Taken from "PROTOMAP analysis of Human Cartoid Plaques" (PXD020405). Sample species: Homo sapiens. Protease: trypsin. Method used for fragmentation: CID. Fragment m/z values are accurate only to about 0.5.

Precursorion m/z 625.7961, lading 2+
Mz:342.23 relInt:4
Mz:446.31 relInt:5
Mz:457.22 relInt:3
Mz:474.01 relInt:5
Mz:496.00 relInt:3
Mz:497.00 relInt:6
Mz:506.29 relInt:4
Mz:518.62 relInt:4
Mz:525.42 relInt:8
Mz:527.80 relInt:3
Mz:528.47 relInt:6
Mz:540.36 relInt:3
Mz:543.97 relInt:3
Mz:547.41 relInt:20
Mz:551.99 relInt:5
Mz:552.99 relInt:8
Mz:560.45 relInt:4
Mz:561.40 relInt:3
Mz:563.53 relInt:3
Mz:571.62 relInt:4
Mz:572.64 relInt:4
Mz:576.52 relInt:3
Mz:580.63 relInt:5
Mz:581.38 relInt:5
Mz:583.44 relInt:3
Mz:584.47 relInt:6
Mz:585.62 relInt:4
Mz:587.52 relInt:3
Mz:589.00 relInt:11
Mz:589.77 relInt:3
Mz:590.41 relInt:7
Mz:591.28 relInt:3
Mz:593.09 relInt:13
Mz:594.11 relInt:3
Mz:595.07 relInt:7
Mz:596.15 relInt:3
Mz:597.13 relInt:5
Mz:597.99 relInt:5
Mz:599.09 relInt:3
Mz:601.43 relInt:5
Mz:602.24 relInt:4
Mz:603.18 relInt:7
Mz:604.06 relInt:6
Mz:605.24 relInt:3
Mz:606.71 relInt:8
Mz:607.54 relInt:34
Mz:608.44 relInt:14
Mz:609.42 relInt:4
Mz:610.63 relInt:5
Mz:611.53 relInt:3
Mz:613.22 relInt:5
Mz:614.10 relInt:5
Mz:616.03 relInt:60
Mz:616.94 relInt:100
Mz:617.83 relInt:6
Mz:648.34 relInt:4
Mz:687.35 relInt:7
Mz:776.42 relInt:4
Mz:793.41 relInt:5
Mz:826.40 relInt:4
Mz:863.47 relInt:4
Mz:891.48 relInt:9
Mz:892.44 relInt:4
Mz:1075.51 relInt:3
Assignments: b3-H2O at 342.23 | y4 at 446.31 | b4-H2O at 457.22 | b5 at 603.18 | prec-H2O++ at 616.94 | y5 at 648.34 | y6 at 776.42 | y7 at 891.48 | y7 M+1 at 892.44
Proposed peptides:
* EETDKW[+15.9949]AVEK | 70%
Precursor neutral mass: 1249.578 Da